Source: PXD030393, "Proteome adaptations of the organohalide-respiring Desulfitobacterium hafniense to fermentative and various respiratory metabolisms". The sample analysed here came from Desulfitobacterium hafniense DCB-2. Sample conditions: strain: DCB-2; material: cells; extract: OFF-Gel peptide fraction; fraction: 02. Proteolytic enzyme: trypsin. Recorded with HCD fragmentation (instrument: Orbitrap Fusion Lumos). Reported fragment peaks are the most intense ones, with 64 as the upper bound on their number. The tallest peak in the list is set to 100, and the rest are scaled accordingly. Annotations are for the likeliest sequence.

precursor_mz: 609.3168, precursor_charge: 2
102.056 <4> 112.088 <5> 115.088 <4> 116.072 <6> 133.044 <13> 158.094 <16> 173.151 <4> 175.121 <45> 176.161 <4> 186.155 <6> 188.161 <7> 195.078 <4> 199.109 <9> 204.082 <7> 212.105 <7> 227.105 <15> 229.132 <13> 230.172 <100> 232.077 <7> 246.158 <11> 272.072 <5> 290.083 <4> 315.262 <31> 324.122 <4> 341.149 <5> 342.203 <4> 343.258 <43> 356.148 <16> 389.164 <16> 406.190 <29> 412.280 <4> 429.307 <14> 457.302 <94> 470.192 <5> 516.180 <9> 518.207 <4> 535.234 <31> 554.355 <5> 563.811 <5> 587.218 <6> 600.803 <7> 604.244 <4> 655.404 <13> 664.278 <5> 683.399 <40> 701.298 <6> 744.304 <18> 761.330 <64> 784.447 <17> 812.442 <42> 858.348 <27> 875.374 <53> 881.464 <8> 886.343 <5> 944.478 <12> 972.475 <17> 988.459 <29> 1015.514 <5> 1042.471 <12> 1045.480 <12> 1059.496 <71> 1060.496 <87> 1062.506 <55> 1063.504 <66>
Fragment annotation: 230.17 = whole tag, 457.30 = b2, 761.33 = y6, 875.37 = y7, 175.12 = y1, 343.26 = b1, 812.44 = b5, 683.40 = b4, 535.23 = y4, 315.26 = a1, 406.19 = y3, 858.35 = y7-NH3, 744.30 = y6-NH3, 784.45 = a5, 972.48 = b6, 356.15 = internal PEE, 158.09 = y1-NH3, 389.16 = y3-NH3, 227.11 = internal PE, 429.31 = a2, 655.40 = a4, 133.04 = imm C(cam), 229.13 = y2-NH3, 944.48 = a6, 246.16 = y2, 516.18 = internal PEEC[Carbamidomethyl], 199.11 = internal PE-CO, 204.08 = internal C[Carbamidomethyl]A-CO, 232.08 = internal C[Carbamidomethyl]A, 600.80 = parent-NH3++, 212.11 = internal NP, 587.22 = internal PEEC[Carbamidomethyl]A, 341.15 = internal NPE, 470.19 = internal NPEE, 272.07 = internal EC[Carbamidomethyl]-H2O, 112.09 = imm R-NH3, 664.28 = y5, 554.36 = b3, 290.08 = internal EC[Carbamidomethyl], 518.21 = y4-NH3, 102.06 = imm E
Assignment: [TMT6plex]-LNPEEC[Carbamidomethyl]AR 99%
PTMs: a TMT 6/10/11-plex tag on the N-terminus and carbamidomethylation on C6
Molecular formula: C47[13C]4H85N14[15N]O17S
Monoisotopic mass: 1216.6073 Da
Error: +9.6 ppm
Explained intensity: 68%
From protein: RNA binding S1 domain protein (Dhaf_1388, B8G2C6)